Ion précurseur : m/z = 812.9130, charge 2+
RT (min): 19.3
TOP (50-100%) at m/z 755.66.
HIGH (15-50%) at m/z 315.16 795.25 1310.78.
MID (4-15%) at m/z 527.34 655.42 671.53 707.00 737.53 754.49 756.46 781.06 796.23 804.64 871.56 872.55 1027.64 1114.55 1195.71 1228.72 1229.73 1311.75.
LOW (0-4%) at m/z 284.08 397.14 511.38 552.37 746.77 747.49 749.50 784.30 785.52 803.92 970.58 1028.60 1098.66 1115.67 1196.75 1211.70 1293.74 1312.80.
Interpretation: DPALNSGVSQ(deam)KPDPAK [very strong]
Mods: deamidation on Q10
Molecular formula: C69H113N19O26
Error: +0.6 ppm
Share of listed intensity explained: 75%
Cleavages seen: 10 of 15
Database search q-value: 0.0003
Source protein: DNA topoisomerase 2-alpha (TOP2A, P11388)
Matched peaks: b3 at 284.08; y3 at 315.16; b5 at 511.38; y5 at 527.34; y13^2 at 671.53; y14^2 at 707.00; b8-NH3 at 737.53; b8 at 754.49; y15^2 at 755.66; p-H2O^2 at 803.92; y8 at 871.56; y8 iso1 at 872.55; y10 at 1027.64; y10 iso1 at 1028.60; b11 at 1098.66; y11 at 1114.55; y11 iso1 at 1115.67; b12 at 1195.71; b12 iso1 at 1196.75; y12-NH3 at 1211.70; y12 at 1228.72; y12 iso1 at 1229.73; b13-NH3 at 1293.74; b13 at 1310.78; b13 iso1 at 1311.75

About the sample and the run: Sample: Homo sapiens. The sample: strain: HEK293T; material: cells; treatment: bait: MALAT1-targeting guide RNA; method: CARPID proximity labelling, LC-MS/MS. The protease used was trypsin. Fragment masses are of low resolution, good to about 0.5 m/z.